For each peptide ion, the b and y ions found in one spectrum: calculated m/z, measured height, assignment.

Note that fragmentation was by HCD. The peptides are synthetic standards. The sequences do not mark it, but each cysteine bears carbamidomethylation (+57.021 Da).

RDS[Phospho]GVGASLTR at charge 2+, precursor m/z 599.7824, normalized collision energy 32
760.431 = 100.0 "y8"
175.119 = 80.0 "y1"
272.135 = 62.0 "b2"
604.341 = 46.0 "y6"
476.283 = 24.0 "y4"
595.224 = 13.0 "b5"
547.320 = 10.0 "y5"
703.410 = 10.0 "y7"
439.134 = 9.0 "b3"
723.282 = 8.0 "b7"
389.251 = 7.0 "y3"
276.167 = 6.0 "y2"

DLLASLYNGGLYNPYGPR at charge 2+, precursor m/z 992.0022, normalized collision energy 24
589.309 = 100.0 "y5"
703.352 = 61.0 "y6"
1370.649 = 55.0 "y12"
1207.585 = 51.0 "y11"
866.416 = 45.0 "y7"
1093.542 = 45.0 "y10"
329.193 = 36.0 "y3"
342.202 = 34.0 "b3"
413.239 = 26.0 "b4"
776.419 = 26.0 "b7"
613.356 = 23.0 "b6"
500.271 = 20.0 "b5"
1036.521 = 19.0 "y9"
272.172 = 15.0 "y2"
1117.589 = 15.0 "b11"
229.118 = 14.0 "b2"
979.500 = 13.0 "y8"
1570.765 = 13.0 "y14"
821.405 = 12.0 "y15^2+"
877.947 = 12.0 "y16^2+"
890.462 = 12.0 "b8"
947.483 = 12.0 "b9"
1280.652 = 12.0 "b12"
1394.695 = 12.0 "b13"
1483.733 = 10.0 "y13"
785.886 = 9.0 "y14^2+"
1004.505 = 9.0 "b10"
492.257 = 5.0 "y4"
1641.802 = 4.0 "y15"
742.370 = 3.0 "y13^2+"
685.828 = 2.0 "y12^2+"
1654.811 = 2.0 "b15"

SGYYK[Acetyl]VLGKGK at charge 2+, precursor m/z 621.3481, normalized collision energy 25
549.321 = 100.0 "y9^2+"
601.403 = 93.0 "y6"
934.572 = 91.0 "y8"
389.251 = 85.0 "y4"
467.790 = 83.0 "y8^2+"
771.509 = 83.0 "y7"
204.134 = 71.0 "y2"
308.124 = 66.0 "b3"
502.335 = 62.0 "y5"
740.361 = 51.0 "b6"
641.293 = 49.0 "b5"
577.832 = 42.0 "y10^2+"
853.445 = 33.0 "b7"
147.113 = 9.0 "y1"
1097.635 = 9.0 "y9"
332.229 = 8.0 "y3"
471.187 = 8.0 "b4"
1038.562 = 8.0 "b9"
1095.583 = 8.0 "b10"
910.467 = 5.0 "b8"

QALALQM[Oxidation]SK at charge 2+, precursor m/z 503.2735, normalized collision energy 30
693.360 = 100.0 "y6"
622.323 = 92.0 "y5"
806.444 = 65.0 "y7"
509.239 = 55.0 "y4"
381.180 = 32.0 "y3"
147.113 = 30.0 "y1"
200.103 = 30.0 "b2"
313.187 = 29.0 "b3"
234.145 = 16.0 "y2"
877.481 = 12.0 "y8"
311.665 = 8.0 "y5^2+"
403.726 = 6.0 "y7^2+"
384.224 = 5.0 "b4"
859.434 = 3.0 "b8"

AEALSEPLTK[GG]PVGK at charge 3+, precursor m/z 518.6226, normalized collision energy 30
477.293 = 100.0 "y8^2+"
953.578 = 80.0 "y8"
201.087 = 66.0 "b2"
400.255 = 42.0 "y4"
743.441 = 37.0 "y6"
272.124 = 20.0 "b3"
642.393 = 17.0 "y5"
204.134 = 14.0 "y2"
677.390 = 12.0 "y12^2+"
1169.652 = 12.0 "y10"
856.525 = 10.0 "y7"
641.872 = 8.0 "y11^2+"
585.330 = 7.0 "y10^2+"
372.224 = 6.0 "y6^2+"
601.283 = 6.0 "b6"
1082.620 = 5.0 "y9"
147.113 = 4.0 "y1"
385.208 = 3.0 "b4"
541.814 = 3.0 "y9^2+"
303.203 = 2.0 "y3"
698.336 = 2.0 "b7"
200.631 = 1.0 "y4^2+"
428.766 = 1.0 "y7^2+"

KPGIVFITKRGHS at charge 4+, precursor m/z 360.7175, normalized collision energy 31
396.261 = 100.0 "b4"
685.374 = 74.0 "y6"
473.267 = 69.0 "y8^2+"
399.733 = 57.0 "y7^2+"
343.191 = 41.0 "y6^2+"
495.329 = 26.0 "b5"
226.155 = 24.0 "b2"
283.176 = 17.0 "b3"
584.326 = 16.0 "y5"
300.130 = 13.0 "y3"
243.109 = 12.0 "y2"
798.458 = 9.0 "y7"
522.801 = 7.0 "y9^2+"
378.244 = 6.0 "b7^2+"
456.231 = 6.0 "y4"
106.050 = 5.0 "y1"
642.397 = 5.0 "b6"
315.847 = 4.0 "y8^3+"
292.667 = 3.0 "y5^2+"
437.923 = 2.0 "y12^3+"
945.526 = 2.0 "y8"

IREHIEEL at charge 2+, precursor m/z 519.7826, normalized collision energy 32
536.294 = 100.0 "b4"
389.714 = 62.0 "b6^2+"
454.235 = 45.0 "b7^2+"
649.378 = 33.0 "b5"
778.421 = 31.0 "b6"
268.651 = 19.0 "b4^2+"
132.102 = 18.0 "y1"
325.193 = 18.0 "b5^2+"
907.463 = 12.0 "b7"
399.235 = 5.0 "b3"
463.241 = 5.0 "y7^2+"
925.474 = 5.0 "y7"
261.145 = 3.0 "y2"
270.192 = 3.0 "b2"